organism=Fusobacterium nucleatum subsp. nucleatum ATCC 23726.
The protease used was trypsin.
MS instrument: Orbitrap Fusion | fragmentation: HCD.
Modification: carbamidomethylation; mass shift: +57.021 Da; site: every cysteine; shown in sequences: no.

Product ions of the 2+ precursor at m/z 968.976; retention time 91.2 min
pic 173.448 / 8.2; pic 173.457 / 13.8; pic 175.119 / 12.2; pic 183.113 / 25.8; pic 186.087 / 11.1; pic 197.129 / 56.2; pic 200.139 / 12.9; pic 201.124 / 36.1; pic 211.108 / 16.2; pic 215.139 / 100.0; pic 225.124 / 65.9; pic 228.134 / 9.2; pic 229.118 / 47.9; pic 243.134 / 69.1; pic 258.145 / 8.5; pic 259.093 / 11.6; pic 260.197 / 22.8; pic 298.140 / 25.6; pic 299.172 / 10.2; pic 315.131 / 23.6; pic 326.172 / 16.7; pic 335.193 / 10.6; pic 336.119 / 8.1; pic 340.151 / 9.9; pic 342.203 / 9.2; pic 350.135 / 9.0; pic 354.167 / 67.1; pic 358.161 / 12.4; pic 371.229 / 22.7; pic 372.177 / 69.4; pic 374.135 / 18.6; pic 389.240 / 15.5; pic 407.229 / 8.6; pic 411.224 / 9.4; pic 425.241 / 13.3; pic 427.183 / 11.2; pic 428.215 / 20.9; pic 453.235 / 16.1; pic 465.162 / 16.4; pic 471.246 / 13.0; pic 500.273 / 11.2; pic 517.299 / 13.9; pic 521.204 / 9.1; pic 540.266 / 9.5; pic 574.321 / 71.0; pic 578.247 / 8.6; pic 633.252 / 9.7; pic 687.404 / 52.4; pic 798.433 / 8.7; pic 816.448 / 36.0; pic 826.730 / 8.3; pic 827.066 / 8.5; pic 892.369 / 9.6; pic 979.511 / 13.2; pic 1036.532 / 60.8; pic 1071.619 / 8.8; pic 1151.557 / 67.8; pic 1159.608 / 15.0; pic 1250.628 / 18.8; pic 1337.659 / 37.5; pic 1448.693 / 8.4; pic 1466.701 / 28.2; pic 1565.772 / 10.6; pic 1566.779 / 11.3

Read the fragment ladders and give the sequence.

A precursor at m/z 968.976 with charge 2+ means a neutral mass of 1935.937 Da.

The y ladder begins at 19.018 (water plus a proton) and is read from the C-terminus:
y2 260.197: +241.179 = tentatively K + L/I, order unknown
y3 389.240: +129.043 = E
y4 517.299: +128.059 = Q
y5 574.321: +57.022 = G
y6 687.404: +113.083 = L/I
y7 816.448: +129.044 = E
y8 979.511: +163.063 = Y
y9 1036.532: +57.021 = G
y10 1151.557: +115.025 = D
y11 1250.628: +99.071 = V
y12 1337.659: +87.031 = S
y13 1466.701: +129.042 = E
y14 1565.772: +99.071 = V
Whole peptide (MH+) minus the last y ion: 371.17 = an unassigned stretch

b ladder, read from the N-terminal end, beginning with a proton (1.007):
b2 243.134: +242.127 = tentatively E + L/I, or K + N, order unknown
b3 372.177: +129.043 = E
b4 471.246: +99.069 = V

Together the steps give [242.127 Da]EVESVDGYELGQE[241.179 Da], with each open stretch written as its mass. Leu and Ile weigh the same, so both are written L.

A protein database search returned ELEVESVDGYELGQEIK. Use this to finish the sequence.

242.127 = EL (calculated 242.127)
241.179 = IK (calculated 241.179)
Calculated mass 1935.931 Da; observed 1935.937 Da.

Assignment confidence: firm
Assigned peaks: {"y2": 260.197, "y3": 389.240, "y4": 517.299, "y5": 574.321, "y6": 687.404, "y7": 816.448, "y8": 979.511, "y9": 1036.532, "y10": 1151.557, "y11": 1250.628, "y12": 1337.659, "y13": 1466.701, "y14": 1565.772, "b2": 243.134, "b3": 372.177, "b4": 471.246, "y3-H2O": 371.229, "y4-NH3": 500.273, "y7-H2O": 798.433, "y13-H2O": 1448.693, "b2-H2O": 225.124, "b3-H2O": 354.167, "b4-H2O": 453.235, "a2": 215.139, "int(GQ)": 186.087, "int(EV-CO)": 201.124, "int(EV-H2O)": 211.108, "int(EV)": 229.118, "int(LGQ)": 299.172, "int(GQE)": 315.131, "int(DGY)": 336.119, "int(EVE-H2O)": 340.151, "int(LEV)": 342.203, "int(GYE)": 350.135, "int(EVE)": 358.161, "int(ELGQ)": 428.215, "int(DGYE)": 465.162, "y14 13C": 1566.779}